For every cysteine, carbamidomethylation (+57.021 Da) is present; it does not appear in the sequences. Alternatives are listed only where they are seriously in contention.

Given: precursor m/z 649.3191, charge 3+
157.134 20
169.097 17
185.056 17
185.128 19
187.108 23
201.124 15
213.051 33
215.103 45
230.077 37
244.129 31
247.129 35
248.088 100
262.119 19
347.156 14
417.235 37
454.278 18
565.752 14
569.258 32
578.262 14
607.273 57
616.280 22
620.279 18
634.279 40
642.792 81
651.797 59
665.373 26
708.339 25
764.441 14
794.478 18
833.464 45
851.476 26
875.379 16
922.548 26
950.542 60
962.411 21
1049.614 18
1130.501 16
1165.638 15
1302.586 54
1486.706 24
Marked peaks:
  157.13 int AL-CO
  169.10 int PA
  185.13 int AL
  187.11 int VD-CO
  215.10 int VD
  230.08 y2-H2O
  244.13 int ATA
  248.09 y2
  262.12 b2
  347.16 y3
  565.75 b10^2
  607.27 b11-H2O^2
  616.28 b11^2
  642.79 b12-H2O^2
  651.80 b12^2
  708.34 b13^2
  875.38 b7
  962.41 b8
  1130.50 b10
  1302.59 b12
  1486.71 b14
Proposed peptide: FNNQAYHSPATALAIVDN 99%
Modified residues: none
Formula: C86H128N24O28
Calculated mass: 1944.9330 Da
Mass error: +1.3 ppm
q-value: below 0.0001
Protein: Phospholipid-transporting ATPase ABCA3 (Abca3, Q8R420)
Protein's organism: Mus musculus
Measured neutral mass: 1944.935 Da

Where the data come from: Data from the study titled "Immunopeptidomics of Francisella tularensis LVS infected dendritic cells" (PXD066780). Which protease was used? None; the peptides were measured undigested. The instrument was Q Exactive.